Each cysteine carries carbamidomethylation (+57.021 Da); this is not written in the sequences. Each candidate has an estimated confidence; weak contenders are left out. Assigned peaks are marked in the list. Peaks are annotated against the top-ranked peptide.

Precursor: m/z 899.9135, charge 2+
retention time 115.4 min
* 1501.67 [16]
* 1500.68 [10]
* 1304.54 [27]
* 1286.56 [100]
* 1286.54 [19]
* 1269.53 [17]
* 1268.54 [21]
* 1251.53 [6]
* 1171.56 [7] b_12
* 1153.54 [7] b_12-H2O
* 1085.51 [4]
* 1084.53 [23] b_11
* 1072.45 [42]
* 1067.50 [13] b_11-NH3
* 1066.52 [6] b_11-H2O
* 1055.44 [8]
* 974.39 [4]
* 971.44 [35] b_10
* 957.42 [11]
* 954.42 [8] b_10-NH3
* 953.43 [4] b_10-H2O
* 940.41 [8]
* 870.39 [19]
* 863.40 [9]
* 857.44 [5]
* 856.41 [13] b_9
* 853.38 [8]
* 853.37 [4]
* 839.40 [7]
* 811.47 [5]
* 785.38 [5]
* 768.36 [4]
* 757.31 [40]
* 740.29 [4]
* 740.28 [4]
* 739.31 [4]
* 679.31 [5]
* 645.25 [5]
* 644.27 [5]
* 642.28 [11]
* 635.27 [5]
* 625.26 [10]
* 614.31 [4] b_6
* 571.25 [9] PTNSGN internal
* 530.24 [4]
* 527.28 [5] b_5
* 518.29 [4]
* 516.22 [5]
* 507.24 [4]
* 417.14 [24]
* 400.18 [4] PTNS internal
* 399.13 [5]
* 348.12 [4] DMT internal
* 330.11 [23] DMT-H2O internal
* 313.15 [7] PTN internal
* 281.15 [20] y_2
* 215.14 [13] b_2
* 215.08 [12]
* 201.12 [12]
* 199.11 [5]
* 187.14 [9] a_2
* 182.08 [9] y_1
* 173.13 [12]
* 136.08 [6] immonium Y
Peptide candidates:
  ITPTNSGNADLSDMTVY: 0.99
Modifications: none
Formula: C75H119N19O30S
Error: +1.9 ppm
Share of listed intensity explained: 30%
Bonds covered: 9 of 16
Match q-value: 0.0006
Residues whose order the peaks leave open: I1-T2, P3-N5, G7-A9, D13-T15

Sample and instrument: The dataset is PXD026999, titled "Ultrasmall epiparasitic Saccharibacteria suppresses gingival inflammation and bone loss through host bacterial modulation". Biological source: Schaalia odontolytica. The sample: material: cell wall; medium: brain heart infusion (BHI) broth; time: 24 h growth; extract: mutanolysin-released cell wall proteins. Enzymatic digestion was performed using trypsin. Instrument of acquisition: Orbitrap Fusion.